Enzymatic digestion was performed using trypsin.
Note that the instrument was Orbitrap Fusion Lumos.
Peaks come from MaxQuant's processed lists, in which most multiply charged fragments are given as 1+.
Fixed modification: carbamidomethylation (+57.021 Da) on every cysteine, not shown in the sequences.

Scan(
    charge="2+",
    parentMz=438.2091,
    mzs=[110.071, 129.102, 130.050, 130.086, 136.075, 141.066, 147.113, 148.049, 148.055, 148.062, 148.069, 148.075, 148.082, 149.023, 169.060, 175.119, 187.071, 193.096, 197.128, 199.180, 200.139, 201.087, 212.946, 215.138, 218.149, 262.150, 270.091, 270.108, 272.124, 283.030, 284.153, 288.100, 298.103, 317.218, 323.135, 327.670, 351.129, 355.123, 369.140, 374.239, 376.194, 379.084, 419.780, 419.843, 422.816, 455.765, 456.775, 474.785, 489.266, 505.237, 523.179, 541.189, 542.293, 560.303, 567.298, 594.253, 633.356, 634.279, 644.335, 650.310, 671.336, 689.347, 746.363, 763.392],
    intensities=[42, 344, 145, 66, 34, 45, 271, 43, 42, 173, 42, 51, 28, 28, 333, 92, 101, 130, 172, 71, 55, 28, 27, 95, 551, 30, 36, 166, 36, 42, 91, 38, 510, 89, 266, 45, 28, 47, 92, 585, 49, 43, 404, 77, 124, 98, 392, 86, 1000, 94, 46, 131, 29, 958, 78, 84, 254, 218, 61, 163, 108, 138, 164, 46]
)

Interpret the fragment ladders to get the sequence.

Neutral precursor mass: 874.404 Da, from m/z 438.2091 at charge 2+.

Here is the y series, read from the C-terminus and starting from water plus a proton (19.018):
y1 147.113: +128.095 = K
y2 218.149: +71.036 = A
y3 317.218: +99.069 = V
y4 374.239: +57.021 = G
y5 489.266: +115.027 = perhaps D
y6 560.303: +71.037 = A
y7 689.347: +129.044 = E
y8 746.363: +57.016 = G
Spacing between the final y ion and MH+: 129.05 = E

Result: EGEA<115.027>GVAK, incomplete where a mass is shown.

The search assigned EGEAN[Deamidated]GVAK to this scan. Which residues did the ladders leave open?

- N[Deamidated]: calculated 115.027, observed 115.027
The peptide's calculated mass is 874.403 Da.

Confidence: 0.99
Marked peaks: 147.11: y1 +K | 218.15: y2 +A | 317.22: y3 +V | 374.24: y4 +G | 489.27: y5 +N[Deamidated] | 560.30: y6 +A | 689.35: y7 +E | 746.36: y8 +G | 187.07: b2 +EG | 129.10: y1-18 | 130.09: y1-17 | 200.14: y2-18 | 671.34: y7-18 | 169.06: b2-18 | 298.10: b3-18 | 369.14: b4-18 | 541.19: b6-18 | 201.09: int(EA) | 272.12: int(N[Deamidated]GV)